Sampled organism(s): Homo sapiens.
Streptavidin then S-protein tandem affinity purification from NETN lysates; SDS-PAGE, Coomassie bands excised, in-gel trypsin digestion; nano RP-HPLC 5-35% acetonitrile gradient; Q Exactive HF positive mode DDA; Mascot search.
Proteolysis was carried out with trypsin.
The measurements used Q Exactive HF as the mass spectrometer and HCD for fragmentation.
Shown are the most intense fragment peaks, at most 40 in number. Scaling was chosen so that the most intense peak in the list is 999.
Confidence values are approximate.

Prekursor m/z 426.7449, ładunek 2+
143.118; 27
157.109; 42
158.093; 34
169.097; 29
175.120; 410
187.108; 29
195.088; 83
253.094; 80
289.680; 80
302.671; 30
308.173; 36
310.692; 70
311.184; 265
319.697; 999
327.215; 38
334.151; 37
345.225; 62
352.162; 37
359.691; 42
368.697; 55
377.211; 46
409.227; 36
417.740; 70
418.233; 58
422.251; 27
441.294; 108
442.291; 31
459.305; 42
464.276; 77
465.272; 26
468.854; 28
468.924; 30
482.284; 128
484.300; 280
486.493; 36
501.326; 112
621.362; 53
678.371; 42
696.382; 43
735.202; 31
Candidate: VDHGIRR (prob. 95%)
PTMs: none; Formula: C35H61N15O10; Theoretical neutral mass: 851.4726 Da; Bond coverage: 4 of 6; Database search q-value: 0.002; From protein: Acetyl-CoA carboxylase 1 (ACACA, Q13085); Location: 1320-1326; Organism: Homo sapiens; Termini: one end was not made by the enzyme; Residues the ladder does not order: G4-R6
Fragment ions: 319.697 [y5(2+)], 175.120 [y1], 484.300 [y4-NH3], 311.184 [y5-NH3(2+)], 501.326 [y4], 195.088 [int. HG], 253.094 [int. DH], 464.276 [int. HGIR], 417.740 [prec-H2O(2+)], 418.233 [prec-NH3(2+)], 368.697 [y6-NH3(2+)], 621.362 [y5-NH3], 377.211 [y6(2+)], 678.371 [b6], 157.109 [y1-H2O], 327.215 [int. GIR], 334.151 [b3-H2O], 352.162 [b3], 308.173 [int. HGI], 158.093 [y1-NH3], 187.108 [a2]